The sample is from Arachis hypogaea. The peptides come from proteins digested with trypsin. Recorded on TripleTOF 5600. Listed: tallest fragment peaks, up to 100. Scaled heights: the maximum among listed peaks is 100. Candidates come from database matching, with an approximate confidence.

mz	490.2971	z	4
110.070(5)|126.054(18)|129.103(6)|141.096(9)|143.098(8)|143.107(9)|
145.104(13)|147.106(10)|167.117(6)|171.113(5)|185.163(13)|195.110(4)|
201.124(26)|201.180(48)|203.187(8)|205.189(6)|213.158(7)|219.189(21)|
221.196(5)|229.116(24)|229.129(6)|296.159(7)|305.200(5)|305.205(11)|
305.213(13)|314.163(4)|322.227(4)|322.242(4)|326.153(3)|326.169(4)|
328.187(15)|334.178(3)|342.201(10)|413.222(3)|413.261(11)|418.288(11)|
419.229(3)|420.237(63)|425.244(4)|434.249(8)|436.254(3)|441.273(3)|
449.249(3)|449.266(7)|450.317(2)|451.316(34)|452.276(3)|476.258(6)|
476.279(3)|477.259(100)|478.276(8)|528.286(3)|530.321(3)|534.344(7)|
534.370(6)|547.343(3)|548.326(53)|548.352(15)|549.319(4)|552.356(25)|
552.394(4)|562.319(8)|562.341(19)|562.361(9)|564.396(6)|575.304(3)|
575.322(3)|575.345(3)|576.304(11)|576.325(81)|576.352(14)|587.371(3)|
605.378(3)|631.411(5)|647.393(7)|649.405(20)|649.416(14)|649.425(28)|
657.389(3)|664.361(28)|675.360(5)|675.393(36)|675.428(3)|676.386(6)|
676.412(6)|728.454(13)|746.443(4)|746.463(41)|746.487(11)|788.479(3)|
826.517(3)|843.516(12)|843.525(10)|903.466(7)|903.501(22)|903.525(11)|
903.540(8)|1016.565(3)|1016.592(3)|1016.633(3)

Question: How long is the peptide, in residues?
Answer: 13 residues.

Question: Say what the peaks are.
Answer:
| m/z | ion |
|---|---|
| 451.316 | y1 +K[+304.2054] |
| 552.356 | y2 +T |
| 649.416 | y3 +P |
| 746.463 | y4 +P |
| 843.525 | y5 +P |
| 420.237 | b1 +[+304.2054]-D |
| 477.259 | b2 +G |
| 576.325 | b3 +V |
| 675.393 | b4 +V |
| 788.479 | b5 +L |
| 903.501 | b6 +D |
| 1016.592 | b7 +L |
| 631.411 | y3-H2O |
| 728.454 | y4-H2O |
| 413.261 | y5-H2O(2+) |
| 657.389 | b4-H2O |
| 449.266 | a2 |
| 548.326 | a3 |
| 167.117 | internal PP-CO |
| 185.163 | internal VL-CO |
| 195.110 | internal PP |
| 201.124 | internal LD-CO |
| 213.158 | internal VL |
| 229.116 | internal LD |
| 296.159 | internal PPT |
| 328.187 | internal VLD |
| 342.201 | internal LDL |
| 305.213 | tag ion |

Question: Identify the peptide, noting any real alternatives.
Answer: [+304.2054]-DGVVLDLVPPPTK[+304.2054]
Confidence in the match: near certain

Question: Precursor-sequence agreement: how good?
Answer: By calculation the m/z is 490.3000, which means an error of -5.9 ppm.

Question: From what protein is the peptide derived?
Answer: Oxysterol-binding protein (Ahy_B03g068376, A0A445A9I3), residues 216 to 228 (other genes whose proteins hold it: 1).

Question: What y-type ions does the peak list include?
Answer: y1, y2, y3, y4 and y5.